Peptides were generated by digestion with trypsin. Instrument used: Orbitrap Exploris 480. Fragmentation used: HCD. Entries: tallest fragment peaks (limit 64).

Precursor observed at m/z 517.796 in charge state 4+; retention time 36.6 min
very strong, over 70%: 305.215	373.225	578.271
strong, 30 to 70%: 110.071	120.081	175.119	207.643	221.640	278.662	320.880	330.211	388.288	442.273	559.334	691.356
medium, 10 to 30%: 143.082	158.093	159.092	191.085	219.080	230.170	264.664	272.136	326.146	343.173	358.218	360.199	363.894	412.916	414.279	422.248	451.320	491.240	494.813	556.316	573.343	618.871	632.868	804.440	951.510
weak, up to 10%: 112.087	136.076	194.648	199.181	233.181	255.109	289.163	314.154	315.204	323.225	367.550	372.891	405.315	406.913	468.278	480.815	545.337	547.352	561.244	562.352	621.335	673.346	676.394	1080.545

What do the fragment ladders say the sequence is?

The precursor ion at m/z 517.796 carries charge 4+, so its neutral mass is 2067.155 Da.

y ladder (C-terminus first), start = water + proton (19.018):
y1 175.119: +156.101 = R
y2 289.163: +114.044 = N
y3 360.199: +71.036 = A
y4 491.240: +131.041 = M
y5 578.271: +87.031 = S
y6 691.356: +113.085 = L/I
y7 804.440: +113.084 = L/I
y8 951.510: +147.070 = F
y9 1080.545: +129.035 = E
Spacing between the final y ion and MH+: 987.62 = a gap (residues unknown)

b series, read from the N-terminus, beginning at a proton (1.007):
b1 442.273: +441.266 = H with the terminal +304.21
b2 556.316: +114.043 = N

b 556.316 plus y 1080.545 differs from the neutral mass plus two protons by 432.31 = K(+304.21)

Peptide: [TMTpro]-HNK[TMTpro]EFLLSMANR | calculated mass: 2067.154 Da. Caveat: nothing in these steps tells L from I.

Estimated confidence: very strong, 99%
Fragment assignments: Imm-H (110.071); Imm-R-NH3 (112.087); Imm-F (120.081); y1-NH3 (158.093); y1 (175.119); SM-CO internal (191.085); SM internal (219.080); b1++ (221.640); y2-NH3 (272.136); b2++ (278.662); y2 (289.163); whole tag (305.215); b3+++ (330.211); y3-NH3 (343.173); y3 (360.199); b4+++ (373.225); a1 (414.279); b5+++ (422.248); b1 (442.273); y4 (491.240); b3++ (494.813); NK[TMTpro] internal (547.352); b2 (556.316); b4++ (559.334); y5-NH3 (561.244); K[TMTpro]E internal (562.352); y5 (578.271); b5++ (632.868); y6-H2O (673.346); NK[TMTpro]E internal (676.394); y6 (691.356); y7 (804.440); y8 (951.510); y9 (1080.545)